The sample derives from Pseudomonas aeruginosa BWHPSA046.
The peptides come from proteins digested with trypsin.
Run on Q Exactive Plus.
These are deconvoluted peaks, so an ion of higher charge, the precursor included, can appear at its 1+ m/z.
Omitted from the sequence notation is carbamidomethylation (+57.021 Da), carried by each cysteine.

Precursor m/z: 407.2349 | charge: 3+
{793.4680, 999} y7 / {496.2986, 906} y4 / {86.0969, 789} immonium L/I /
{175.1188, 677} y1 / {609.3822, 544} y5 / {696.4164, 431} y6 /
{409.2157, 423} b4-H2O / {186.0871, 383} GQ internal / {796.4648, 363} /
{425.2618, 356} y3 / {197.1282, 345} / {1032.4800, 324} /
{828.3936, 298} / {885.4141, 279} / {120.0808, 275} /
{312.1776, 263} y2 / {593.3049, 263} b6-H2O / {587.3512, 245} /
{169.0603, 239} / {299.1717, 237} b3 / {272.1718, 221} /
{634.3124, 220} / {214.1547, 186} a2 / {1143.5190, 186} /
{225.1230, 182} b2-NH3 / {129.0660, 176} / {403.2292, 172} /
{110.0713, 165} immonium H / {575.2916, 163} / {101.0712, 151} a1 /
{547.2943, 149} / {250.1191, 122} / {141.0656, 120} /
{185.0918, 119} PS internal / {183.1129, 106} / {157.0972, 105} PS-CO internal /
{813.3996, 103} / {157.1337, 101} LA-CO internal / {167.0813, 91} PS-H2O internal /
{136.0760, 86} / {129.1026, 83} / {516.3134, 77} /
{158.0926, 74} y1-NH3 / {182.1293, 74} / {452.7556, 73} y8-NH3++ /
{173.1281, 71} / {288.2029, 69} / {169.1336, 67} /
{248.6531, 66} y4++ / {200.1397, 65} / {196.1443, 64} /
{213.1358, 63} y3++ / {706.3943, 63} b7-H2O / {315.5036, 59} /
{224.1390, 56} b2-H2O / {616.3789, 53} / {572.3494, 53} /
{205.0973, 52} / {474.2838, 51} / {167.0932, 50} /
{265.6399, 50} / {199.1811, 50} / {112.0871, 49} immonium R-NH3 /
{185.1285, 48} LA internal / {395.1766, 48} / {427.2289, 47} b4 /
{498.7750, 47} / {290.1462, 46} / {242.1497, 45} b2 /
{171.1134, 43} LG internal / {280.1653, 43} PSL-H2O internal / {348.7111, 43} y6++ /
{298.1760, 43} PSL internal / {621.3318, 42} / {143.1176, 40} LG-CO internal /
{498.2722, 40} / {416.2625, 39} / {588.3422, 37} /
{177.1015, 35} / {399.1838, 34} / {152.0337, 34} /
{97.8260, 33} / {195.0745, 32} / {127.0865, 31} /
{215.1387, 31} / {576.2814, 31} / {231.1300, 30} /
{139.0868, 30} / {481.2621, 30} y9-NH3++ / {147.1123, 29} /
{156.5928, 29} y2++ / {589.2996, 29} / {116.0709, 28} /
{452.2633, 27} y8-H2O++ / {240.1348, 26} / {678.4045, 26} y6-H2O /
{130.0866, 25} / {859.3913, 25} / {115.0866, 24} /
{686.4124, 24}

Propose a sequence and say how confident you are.
QLGQPSLAIHR
Confidence: high, 99%
Not ruled out: none in contention

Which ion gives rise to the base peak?
m/z 793.4680 is due to y7, that is, the last 7 residues (PSLAIHR), charge 1+.

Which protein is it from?
FAD-dependent monooxygenase (hpxO_2, A0A069QFY9), residues 96 to 106; number of other genes with the same peptide: 2.

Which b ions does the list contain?
b2, b3 and b4.